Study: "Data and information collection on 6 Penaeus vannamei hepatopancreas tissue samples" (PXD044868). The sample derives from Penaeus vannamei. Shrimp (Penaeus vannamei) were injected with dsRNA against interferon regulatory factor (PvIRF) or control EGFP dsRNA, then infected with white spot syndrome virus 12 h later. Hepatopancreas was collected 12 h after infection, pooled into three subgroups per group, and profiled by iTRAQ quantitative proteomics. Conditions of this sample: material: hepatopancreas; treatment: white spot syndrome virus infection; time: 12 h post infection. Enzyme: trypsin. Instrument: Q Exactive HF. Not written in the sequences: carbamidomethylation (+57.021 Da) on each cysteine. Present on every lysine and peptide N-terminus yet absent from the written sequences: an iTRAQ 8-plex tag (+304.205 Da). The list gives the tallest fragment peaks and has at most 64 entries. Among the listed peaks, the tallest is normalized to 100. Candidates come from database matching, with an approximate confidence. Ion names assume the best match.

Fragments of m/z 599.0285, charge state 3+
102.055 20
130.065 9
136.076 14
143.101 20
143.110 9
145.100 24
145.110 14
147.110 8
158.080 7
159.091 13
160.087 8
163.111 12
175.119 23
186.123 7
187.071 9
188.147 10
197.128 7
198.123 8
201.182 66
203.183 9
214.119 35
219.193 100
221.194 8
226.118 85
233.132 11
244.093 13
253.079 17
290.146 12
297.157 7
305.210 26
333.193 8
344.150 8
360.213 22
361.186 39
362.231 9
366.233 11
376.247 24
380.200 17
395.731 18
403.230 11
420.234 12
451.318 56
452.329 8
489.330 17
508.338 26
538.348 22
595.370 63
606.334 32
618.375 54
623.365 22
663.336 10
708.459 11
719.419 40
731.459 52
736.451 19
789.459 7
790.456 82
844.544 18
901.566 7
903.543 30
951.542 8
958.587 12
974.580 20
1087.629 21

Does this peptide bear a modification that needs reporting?
No reportable modification.

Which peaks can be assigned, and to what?
y1 (451.318); y2 (538.348); y3 (595.370); y4 (708.459); y7 (951.542); b1 (376.247); b2 (489.330); b3 (618.375); b4 (731.459); b5 (844.544); b6 (901.566); b7 (958.587); b8 (1087.629); int. GGE (244.093); E immonium (102.055); tag ion (305.210)

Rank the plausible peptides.
AIELLGGELGSK
Conf.: firm

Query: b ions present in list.
b1, b2, b3, b4, b5, b6, b7 and b8.

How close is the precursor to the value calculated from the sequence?
The error is -4.2 ppm, given a calculated m/z of 599.0310.

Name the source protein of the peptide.
fumarate hydratase (C7M84_014327, A0A3R7MKT2), residues 152 to 163.